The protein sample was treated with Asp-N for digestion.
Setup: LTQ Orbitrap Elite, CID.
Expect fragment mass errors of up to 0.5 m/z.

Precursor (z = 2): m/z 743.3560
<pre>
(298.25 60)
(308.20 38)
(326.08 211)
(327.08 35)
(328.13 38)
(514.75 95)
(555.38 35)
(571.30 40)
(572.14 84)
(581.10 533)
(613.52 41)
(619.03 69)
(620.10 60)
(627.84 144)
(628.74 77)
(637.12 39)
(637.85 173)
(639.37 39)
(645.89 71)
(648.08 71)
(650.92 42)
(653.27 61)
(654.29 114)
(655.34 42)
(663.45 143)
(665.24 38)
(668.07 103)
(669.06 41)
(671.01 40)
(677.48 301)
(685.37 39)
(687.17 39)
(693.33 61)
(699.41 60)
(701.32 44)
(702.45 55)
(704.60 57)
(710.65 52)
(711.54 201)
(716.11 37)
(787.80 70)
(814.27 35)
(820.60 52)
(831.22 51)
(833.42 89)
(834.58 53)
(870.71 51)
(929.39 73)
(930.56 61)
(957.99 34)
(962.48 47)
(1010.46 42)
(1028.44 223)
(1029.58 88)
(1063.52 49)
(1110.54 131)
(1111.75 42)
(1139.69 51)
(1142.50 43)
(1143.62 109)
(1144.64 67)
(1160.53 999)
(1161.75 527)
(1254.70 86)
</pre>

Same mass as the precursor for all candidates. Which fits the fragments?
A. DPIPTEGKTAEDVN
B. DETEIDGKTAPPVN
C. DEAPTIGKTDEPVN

Choice A (DPIPTEGKTAEDVN).

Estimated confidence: near certain
Assigned peaks:
a(3): 298.25
b(3)-H2O: 308.20
b(3): 326.08
y(11)^2: 581.10
b(12)^2: 627.84
y(6): 648.08
b(6): 653.27
b(13)^2: 677.48
y(8): 833.42
y(8) M+1: 834.58
y(9): 962.48
b(10): 1010.46
y(10): 1063.52
b(11): 1139.69
y(11)-H2O: 1142.50
y(11)-NH3: 1143.62
y(11)-NH3 M+1: 1144.64
y(11): 1160.53
b(12): 1254.70